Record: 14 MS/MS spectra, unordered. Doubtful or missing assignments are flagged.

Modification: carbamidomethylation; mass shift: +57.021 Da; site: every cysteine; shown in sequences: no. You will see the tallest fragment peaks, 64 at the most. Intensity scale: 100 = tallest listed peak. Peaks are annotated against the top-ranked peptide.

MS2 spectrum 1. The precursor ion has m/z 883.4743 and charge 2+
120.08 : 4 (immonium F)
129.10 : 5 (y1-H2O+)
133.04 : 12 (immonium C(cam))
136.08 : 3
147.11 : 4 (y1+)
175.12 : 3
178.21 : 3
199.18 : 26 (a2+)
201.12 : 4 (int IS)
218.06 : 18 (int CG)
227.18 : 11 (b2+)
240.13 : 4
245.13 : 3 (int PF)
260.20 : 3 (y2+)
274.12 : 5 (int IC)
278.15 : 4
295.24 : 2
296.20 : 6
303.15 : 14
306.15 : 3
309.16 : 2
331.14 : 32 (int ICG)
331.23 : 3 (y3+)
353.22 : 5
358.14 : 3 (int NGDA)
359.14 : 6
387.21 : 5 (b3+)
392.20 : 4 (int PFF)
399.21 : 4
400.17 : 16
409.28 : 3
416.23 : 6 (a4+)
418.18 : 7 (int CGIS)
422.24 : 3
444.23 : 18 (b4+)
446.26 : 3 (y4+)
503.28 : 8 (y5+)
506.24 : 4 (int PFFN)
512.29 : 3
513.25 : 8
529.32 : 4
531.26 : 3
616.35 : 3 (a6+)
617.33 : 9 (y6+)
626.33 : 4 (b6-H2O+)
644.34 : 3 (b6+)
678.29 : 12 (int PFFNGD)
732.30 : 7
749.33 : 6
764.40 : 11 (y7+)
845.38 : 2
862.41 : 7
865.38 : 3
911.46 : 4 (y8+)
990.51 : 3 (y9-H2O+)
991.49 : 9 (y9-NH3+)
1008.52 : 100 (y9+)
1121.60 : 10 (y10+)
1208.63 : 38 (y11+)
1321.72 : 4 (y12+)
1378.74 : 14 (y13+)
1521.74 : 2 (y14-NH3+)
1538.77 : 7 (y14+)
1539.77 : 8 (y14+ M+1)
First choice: IICGISLPFFNGDAIK picked at isotope +1 (confident)

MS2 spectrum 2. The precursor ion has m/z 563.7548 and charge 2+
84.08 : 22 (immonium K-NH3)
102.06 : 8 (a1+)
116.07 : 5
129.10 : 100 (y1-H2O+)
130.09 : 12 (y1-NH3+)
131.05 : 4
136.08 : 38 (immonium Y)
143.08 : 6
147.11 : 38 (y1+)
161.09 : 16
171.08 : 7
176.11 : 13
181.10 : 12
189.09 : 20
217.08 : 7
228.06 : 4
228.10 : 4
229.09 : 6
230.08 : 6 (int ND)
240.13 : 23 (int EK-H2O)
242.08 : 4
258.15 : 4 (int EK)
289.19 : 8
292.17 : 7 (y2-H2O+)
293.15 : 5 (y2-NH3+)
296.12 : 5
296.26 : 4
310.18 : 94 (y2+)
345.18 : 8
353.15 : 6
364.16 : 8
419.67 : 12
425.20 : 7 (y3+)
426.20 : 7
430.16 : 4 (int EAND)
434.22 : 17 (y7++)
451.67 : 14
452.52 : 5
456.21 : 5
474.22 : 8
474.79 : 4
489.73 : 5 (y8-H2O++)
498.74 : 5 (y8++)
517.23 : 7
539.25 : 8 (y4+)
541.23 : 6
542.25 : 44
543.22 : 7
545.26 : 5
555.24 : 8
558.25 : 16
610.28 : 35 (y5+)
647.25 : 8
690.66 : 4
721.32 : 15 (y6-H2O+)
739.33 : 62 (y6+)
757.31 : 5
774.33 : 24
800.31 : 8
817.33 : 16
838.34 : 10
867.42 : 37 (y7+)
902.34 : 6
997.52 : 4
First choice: [Acetyl]-SEKEANDYK picked at isotope +1 (fairly confident)

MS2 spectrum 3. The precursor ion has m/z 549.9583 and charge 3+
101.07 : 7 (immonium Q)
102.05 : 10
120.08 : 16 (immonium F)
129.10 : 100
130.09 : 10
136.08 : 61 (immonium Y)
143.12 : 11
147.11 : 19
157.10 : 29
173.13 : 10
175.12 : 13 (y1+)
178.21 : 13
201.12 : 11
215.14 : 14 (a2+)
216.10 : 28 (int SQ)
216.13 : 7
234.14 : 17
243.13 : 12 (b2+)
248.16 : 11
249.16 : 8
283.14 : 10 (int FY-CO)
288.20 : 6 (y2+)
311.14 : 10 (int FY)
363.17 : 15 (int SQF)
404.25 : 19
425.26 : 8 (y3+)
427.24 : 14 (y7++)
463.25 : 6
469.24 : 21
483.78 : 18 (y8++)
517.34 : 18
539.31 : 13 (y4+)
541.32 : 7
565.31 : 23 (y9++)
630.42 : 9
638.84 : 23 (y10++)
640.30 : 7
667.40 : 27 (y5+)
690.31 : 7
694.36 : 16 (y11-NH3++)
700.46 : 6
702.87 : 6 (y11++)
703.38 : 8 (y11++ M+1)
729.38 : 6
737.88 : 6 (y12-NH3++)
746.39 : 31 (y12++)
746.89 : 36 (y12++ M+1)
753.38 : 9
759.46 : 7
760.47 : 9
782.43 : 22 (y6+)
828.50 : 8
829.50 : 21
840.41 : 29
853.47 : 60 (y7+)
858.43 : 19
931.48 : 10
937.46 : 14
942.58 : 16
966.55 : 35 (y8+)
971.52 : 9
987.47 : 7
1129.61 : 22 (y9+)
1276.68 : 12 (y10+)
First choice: [Acetyl]-LSQFYIADKNHIR picked at isotope +1 (fairly confident)

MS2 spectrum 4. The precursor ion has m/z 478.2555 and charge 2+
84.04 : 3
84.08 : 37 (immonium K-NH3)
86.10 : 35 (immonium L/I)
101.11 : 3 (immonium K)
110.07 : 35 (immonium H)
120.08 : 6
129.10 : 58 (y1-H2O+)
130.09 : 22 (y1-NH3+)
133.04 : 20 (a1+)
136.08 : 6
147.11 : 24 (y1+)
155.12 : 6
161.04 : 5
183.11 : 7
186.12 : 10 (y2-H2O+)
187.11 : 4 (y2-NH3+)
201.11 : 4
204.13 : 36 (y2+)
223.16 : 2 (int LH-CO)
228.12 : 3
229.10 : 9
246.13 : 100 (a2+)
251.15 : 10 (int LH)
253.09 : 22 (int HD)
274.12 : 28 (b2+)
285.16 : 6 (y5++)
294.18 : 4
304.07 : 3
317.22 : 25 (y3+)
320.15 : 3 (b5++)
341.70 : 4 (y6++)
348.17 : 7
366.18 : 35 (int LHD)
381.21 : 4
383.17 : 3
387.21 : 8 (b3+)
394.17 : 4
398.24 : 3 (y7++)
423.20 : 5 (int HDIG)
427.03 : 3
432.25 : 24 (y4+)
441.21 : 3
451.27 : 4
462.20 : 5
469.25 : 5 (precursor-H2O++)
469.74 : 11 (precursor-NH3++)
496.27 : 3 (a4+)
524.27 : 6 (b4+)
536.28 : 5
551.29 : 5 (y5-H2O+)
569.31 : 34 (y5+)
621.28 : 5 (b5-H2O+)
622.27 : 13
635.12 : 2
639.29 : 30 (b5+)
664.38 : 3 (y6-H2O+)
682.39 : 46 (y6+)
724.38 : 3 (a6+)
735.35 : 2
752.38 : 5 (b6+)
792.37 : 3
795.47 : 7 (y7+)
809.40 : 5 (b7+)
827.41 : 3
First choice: CLLHDIGK (confident)
Precursor error: +0.8 ppm

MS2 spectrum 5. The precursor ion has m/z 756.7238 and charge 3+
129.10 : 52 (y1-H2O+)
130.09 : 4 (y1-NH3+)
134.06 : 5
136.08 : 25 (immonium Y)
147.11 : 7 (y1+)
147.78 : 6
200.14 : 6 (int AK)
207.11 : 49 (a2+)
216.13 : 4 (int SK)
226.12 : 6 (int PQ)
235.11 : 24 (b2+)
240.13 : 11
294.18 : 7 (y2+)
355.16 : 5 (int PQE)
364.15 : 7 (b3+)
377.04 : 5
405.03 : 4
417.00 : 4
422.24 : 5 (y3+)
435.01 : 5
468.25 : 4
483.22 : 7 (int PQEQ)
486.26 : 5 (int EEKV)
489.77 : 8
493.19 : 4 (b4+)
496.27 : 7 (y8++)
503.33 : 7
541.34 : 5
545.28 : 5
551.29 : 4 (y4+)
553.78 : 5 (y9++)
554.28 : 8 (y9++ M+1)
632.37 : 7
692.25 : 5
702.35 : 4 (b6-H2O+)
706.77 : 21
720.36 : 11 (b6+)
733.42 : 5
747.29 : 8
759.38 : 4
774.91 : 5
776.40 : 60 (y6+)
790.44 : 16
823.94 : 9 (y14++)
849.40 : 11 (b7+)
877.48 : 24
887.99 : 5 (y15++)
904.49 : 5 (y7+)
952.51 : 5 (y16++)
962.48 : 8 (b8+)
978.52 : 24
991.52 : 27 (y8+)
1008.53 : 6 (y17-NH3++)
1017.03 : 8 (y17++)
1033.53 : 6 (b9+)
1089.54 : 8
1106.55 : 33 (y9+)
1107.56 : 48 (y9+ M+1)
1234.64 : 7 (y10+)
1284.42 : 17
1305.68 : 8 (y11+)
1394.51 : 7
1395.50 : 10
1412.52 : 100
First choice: AYEEKVEIAKN[Deamidated]SKPQEQFK picked at isotope +1 (confident)

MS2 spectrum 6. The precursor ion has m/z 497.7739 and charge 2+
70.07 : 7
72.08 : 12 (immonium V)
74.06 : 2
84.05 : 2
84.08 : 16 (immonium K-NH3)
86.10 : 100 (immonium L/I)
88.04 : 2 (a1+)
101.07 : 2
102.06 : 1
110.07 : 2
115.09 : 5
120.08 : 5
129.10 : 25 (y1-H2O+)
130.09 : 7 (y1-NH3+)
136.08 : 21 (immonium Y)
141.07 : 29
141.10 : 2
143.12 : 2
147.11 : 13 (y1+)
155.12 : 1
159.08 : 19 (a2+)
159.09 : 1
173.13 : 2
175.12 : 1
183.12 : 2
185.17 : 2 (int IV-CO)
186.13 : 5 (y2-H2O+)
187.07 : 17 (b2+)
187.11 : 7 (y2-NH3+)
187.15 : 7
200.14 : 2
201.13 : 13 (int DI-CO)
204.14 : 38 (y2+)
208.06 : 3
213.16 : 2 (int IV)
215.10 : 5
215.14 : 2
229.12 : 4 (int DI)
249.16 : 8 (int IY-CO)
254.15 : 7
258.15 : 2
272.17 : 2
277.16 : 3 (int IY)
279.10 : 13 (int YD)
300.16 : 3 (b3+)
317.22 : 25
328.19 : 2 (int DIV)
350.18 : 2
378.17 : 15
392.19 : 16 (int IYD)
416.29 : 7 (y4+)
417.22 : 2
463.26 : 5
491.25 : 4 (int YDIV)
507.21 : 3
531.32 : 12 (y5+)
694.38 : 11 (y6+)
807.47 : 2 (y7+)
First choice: N[Deamidated]AIYDIVGK picked at isotope +1 (confident)

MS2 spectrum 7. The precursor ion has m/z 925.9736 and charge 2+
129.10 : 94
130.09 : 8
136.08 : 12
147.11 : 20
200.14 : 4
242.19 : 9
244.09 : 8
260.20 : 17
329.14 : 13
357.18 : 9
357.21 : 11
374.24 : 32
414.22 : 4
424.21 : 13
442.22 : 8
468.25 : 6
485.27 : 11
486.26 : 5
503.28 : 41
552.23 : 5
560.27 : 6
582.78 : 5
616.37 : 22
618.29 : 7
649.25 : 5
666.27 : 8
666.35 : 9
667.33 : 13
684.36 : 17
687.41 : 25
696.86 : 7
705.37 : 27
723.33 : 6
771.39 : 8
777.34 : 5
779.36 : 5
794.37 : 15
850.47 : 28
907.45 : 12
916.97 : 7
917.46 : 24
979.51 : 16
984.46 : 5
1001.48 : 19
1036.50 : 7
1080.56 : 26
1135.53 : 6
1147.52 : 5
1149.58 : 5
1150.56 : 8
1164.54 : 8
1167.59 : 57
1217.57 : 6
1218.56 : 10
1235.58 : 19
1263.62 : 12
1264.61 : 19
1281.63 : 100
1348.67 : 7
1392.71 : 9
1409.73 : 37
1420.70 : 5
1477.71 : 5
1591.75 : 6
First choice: unknown

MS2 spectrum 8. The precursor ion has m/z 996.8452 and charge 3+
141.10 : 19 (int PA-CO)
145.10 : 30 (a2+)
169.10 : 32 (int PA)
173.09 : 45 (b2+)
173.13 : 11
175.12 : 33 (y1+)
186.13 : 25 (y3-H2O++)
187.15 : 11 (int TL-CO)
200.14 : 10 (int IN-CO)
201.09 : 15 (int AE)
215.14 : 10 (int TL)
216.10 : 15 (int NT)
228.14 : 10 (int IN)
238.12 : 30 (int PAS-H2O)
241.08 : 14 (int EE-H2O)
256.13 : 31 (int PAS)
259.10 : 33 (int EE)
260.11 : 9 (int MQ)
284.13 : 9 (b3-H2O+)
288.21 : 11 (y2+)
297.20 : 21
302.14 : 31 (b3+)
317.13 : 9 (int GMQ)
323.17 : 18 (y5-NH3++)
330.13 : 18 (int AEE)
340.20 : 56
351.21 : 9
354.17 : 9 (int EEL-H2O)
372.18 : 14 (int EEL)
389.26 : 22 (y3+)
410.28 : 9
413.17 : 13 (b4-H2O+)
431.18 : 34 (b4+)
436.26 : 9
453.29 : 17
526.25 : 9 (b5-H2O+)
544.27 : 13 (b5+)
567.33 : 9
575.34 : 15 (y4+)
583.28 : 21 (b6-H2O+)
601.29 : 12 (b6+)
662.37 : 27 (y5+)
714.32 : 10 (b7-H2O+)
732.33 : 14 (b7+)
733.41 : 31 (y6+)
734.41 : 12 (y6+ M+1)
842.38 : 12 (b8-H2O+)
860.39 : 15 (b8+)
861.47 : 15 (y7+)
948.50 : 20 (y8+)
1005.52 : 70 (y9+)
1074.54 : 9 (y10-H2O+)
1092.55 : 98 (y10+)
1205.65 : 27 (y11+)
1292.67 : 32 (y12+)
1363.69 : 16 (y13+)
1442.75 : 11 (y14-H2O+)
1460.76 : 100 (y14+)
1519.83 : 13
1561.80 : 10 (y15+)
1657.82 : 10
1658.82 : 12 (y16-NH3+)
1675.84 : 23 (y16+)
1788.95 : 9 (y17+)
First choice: TAEELGMQPAK[Acetyl]INTPASLSGSQASWTLR picked at isotope +2 (confident)

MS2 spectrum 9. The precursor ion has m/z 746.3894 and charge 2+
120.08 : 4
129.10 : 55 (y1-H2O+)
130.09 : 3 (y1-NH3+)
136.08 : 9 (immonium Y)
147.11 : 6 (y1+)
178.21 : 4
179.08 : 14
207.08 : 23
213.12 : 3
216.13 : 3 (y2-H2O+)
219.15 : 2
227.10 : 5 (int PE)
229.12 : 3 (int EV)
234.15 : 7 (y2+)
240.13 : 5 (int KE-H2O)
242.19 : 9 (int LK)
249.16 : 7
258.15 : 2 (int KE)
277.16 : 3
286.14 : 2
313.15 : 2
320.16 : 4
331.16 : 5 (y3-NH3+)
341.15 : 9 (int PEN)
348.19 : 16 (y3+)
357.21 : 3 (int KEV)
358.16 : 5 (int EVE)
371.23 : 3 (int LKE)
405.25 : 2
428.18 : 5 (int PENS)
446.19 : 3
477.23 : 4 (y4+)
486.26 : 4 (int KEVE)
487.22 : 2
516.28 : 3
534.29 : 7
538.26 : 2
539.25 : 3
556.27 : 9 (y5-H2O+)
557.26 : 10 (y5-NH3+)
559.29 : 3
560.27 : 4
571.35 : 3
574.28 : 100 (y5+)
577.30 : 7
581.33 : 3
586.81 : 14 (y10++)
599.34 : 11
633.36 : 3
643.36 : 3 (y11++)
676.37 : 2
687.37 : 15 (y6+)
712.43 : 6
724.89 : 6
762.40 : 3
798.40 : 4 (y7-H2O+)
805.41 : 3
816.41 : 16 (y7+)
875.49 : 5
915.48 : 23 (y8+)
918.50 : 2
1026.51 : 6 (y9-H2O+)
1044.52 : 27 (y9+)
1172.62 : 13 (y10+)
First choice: [Acetyl]-YLKEVEIPENSK picked at isotope +1 (confident)

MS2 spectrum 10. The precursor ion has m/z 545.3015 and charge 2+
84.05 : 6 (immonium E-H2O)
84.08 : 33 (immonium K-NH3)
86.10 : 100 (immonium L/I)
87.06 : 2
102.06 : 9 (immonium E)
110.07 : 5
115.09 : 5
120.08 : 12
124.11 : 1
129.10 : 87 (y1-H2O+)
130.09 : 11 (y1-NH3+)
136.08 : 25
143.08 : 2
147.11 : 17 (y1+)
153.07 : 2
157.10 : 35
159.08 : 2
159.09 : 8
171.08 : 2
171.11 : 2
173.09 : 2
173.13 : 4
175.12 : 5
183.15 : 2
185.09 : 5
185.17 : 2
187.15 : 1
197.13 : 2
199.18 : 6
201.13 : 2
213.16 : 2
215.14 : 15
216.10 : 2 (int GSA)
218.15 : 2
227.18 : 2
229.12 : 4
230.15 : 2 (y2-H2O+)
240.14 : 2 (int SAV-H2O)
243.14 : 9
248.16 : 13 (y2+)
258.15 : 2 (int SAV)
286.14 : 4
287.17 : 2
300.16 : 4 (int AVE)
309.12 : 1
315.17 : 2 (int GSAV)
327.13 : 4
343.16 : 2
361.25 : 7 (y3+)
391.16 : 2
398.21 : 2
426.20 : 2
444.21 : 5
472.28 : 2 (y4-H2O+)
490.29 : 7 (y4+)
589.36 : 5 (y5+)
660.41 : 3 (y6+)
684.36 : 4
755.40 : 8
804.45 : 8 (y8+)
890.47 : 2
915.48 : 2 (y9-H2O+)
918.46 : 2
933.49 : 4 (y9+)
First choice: [Acetyl]-LEGSAVEITK picked at isotope +1 (confident)

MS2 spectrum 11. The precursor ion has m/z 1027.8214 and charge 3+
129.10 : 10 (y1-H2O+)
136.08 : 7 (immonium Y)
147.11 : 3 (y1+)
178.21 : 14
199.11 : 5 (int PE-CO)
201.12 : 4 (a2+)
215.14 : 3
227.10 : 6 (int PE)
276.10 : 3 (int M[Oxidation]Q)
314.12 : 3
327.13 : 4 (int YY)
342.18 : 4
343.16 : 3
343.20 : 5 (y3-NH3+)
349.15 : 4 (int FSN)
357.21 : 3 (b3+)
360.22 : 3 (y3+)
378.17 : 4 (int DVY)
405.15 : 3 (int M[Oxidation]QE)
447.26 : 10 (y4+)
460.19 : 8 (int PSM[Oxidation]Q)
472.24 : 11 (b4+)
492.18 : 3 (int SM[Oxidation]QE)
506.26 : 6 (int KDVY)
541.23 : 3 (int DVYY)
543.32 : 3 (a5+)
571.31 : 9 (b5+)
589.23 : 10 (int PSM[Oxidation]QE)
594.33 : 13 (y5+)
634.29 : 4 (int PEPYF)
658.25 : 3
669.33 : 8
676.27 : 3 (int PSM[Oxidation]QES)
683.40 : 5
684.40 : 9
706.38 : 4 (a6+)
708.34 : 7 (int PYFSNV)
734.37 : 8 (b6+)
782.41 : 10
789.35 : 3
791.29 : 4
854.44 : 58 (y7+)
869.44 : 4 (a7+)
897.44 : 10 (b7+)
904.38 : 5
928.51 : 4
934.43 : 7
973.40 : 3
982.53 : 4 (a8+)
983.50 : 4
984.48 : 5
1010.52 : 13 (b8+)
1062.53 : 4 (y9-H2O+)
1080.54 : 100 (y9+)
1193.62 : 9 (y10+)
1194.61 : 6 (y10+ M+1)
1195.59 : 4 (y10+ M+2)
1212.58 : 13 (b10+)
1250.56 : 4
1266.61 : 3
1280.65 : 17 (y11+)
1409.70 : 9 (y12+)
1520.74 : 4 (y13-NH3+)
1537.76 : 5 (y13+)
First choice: DIKDVYYISDPSM[Oxidation]QESLPEPYFSNVK picked at isotope +1 (confident)

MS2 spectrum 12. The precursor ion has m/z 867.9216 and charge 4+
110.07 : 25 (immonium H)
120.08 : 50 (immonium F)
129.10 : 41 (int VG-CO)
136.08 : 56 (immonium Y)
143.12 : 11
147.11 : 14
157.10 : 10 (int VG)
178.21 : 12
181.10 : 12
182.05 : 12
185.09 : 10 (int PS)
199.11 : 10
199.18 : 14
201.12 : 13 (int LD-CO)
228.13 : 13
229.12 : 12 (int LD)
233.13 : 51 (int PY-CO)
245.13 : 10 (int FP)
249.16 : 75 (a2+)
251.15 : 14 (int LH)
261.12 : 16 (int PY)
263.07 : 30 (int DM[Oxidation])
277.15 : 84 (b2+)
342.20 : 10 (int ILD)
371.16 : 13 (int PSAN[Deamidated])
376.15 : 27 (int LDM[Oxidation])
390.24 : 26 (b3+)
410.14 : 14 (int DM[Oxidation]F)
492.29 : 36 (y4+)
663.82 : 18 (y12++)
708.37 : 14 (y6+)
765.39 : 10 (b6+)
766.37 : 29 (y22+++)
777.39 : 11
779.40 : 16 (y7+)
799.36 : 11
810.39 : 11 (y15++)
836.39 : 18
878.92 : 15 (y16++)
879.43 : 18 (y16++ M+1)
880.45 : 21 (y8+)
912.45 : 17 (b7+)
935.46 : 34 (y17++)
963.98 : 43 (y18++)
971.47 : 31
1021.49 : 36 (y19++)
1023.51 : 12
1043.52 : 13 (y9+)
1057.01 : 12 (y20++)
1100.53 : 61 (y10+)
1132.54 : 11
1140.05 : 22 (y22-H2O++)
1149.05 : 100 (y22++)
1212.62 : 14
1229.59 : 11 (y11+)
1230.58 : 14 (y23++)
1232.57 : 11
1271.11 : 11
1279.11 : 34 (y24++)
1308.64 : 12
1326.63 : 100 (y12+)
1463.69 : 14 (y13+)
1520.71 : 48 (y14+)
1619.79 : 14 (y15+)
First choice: LYILDM[Oxidation]FPYPSAN[Deamidated]GLHVGHPEGYTATDIFGR (confident)
Precursor error: +2.2 ppm

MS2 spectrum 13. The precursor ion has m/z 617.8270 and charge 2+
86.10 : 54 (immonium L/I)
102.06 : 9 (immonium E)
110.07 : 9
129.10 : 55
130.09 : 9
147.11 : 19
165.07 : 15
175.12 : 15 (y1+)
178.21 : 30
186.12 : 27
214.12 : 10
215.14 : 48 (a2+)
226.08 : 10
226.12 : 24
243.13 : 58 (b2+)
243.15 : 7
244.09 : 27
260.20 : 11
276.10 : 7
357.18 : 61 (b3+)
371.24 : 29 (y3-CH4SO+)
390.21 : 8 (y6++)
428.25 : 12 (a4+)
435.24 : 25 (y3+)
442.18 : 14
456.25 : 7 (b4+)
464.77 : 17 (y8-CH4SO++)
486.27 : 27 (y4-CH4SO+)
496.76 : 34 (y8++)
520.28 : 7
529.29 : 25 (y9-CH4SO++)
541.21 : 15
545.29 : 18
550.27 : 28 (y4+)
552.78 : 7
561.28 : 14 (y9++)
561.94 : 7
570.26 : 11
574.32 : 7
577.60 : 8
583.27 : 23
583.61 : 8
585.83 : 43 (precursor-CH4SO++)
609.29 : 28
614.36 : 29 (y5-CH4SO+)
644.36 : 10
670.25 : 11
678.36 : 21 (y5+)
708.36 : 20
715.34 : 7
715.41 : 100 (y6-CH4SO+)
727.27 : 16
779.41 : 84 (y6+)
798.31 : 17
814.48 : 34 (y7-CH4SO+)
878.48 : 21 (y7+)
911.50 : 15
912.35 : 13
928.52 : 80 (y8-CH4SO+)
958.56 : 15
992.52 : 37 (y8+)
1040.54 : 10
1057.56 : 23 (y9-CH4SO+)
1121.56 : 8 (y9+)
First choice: IENVTKDLM[Oxidation]R (confident)
Precursor error: +0.6 ppm

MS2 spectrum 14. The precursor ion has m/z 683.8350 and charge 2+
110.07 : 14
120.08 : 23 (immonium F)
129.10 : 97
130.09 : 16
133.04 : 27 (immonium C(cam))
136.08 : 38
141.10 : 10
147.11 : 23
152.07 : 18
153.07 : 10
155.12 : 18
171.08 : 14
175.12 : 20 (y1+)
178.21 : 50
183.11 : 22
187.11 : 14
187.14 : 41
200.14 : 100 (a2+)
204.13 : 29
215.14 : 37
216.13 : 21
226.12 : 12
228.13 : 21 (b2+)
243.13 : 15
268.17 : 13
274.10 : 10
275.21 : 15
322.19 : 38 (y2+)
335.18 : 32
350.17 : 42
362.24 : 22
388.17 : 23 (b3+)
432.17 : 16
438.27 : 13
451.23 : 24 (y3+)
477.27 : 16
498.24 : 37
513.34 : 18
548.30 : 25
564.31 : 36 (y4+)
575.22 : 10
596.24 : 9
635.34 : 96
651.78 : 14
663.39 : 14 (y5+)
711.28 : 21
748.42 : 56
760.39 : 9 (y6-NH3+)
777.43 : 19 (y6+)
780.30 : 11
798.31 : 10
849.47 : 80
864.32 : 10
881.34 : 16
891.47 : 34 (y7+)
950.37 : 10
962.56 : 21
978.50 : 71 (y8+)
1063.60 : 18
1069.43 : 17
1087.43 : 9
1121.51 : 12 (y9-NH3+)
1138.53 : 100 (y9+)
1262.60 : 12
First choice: NLCSNNVIEFR picked at isotope +1 (confident)

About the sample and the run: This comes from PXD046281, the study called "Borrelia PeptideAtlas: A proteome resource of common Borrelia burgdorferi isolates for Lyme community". Sample: Borreliella burgdorferi.